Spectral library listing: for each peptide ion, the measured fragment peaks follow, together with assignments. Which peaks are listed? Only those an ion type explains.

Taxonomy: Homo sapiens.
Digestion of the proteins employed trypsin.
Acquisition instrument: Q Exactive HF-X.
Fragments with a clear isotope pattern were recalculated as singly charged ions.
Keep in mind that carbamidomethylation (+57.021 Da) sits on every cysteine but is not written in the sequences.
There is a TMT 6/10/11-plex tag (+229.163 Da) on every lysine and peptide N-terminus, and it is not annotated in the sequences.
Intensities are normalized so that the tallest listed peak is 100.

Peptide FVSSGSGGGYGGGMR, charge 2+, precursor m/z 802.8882
{104.053, 5.4} (imm. M)|{112.087, 5.3} (imm. R-NH3)|{120.081, 2.6} (imm. F)|{136.076, 10.9} (imm. Y)|{157.109, 1.8} (y1-H2O)|{158.093, 9.2} (y1-NH3)|{175.119, 29.0} (y1)|{230.171, 100.0} (tag ion)|{289.134, 4.1} (y2-NH3)|{306.160, 1.3} (y2)|
{346.155, 5.2} (y3-NH3)|{349.245, 30.4} (a1)|{363.182, 1.2} (y3)|{377.240, 57.9} (b1)|{403.176, 5.1} (y4-NH3)|{420.203, 1.8} (y4)|{448.313, 8.3} (a2)|{460.199, 6.0} (y5-NH3)|{476.308, 21.4} (b2)|{535.345, 1.6} (a3)|
{563.341, 10.1} (b3)|{623.263, 1.7} (y6-NH3)|{632.363, 1.2} (b4-H2O)|{650.372, 4.3} (b4)|{680.285, 2.0} (y7-NH3)|{707.398, 2.5} (b5)|{754.332, 1.8} (y8)|{766.431, 1.2} (a6)|{794.429, 1.3} (b6)|{811.354, 2.0} (y9)|
{851.447, 1.6} (b7)|{898.388, 1.5} (y10)|{899.390, 1.6} (y10 M+1)|{908.471, 4.5} (b8)|{955.408, 2.7} (y11)|{965.491, 5.4} (b9)|{1210.530, 1.9} (y14-H2O)|{1299.624, 5.1} (b13)
Match probability: 0.99

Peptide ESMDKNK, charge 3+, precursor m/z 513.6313
{230.171, 74.0} (tag ion)|{331.219, 6.8} (a1)|{359.214, 10.1} (b1)|{376.277, 9.9} (y1)|{418.251, 1.9} (a2)|{446.245, 4.7} (b2)|{472.309, 1.3} (y2-H2O)|{473.293, 4.0} (y2-NH3)|{490.319, 6.8} (y2)|{525.290, 1.4} (b5++)|
{547.328, 1.6} (y5++)|{577.286, 2.8} (b3)|{582.312, 1.7} (b6++)|{692.315, 18.6} (b4)|{847.578, 24.9} (y3)|{962.611, 3.2} (y4)|{1180.682, 11.7} (y6)|{1538.885, 100.0} (prec)
Match probability: 0.99

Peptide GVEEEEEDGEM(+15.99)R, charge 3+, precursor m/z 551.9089
{102.055, 100.0} (imm. E)|{112.087, 17.7} (imm. R-NH3)|{158.093, 19.4} (y1-NH3)|{175.119, 62.7} (y1)|{230.171, 95.2} (tag ion)|{258.157, 33.5} (y2-CH4SO)|{287.192, 14.4} (b1)|{322.156, 7.5} (y2)|{358.266, 28.3} (a2)|{386.261, 44.0} (b2)|
{444.221, 48.3} (y4-CH4SO)|{487.309, 10.7} (a3)|{508.219, 7.4} (y4)|{515.304, 78.1} (b3)|{559.248, 31.7} (y5-CH4SO)|{616.351, 17.3} (a4)|{623.246, 7.0} (y5)|{644.348, 74.7} (b4)|{688.292, 11.3} (y6-CH4SO)|{745.392, 6.2} (a5)|
{773.391, 16.4} (b5)
Match probability: 0.99

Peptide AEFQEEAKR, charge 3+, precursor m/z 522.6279
{101.071, 6.4} (imm. Q)|{102.055, 11.5} (imm. E)|{112.087, 5.3} (imm. R-NH3)|{120.081, 16.3} (imm. F)|{158.093, 4.7} (y1-NH3)|{175.119, 31.3} (y1)|{230.171, 100.0} (tag ion)|{273.213, 5.3} (a1)|{301.208, 6.5} (b1)|{402.256, 4.6} (a2)|
{430.251, 20.9} (b2)|{549.326, 3.9} (a3)|{577.319, 11.1} (b3)|{586.389, 4.7} (y3-NH3)|{603.416, 12.5} (y3)|{715.432, 3.5} (y4-NH3)|{732.458, 12.0} (y4)|{834.422, 6.4} (b5)|{963.465, 4.4} (b6)|{1136.628, 7.7} (y7)|
{1265.673, 6.5} (y8)|{1565.873, 84.8} (prec)
Match probability: 0.99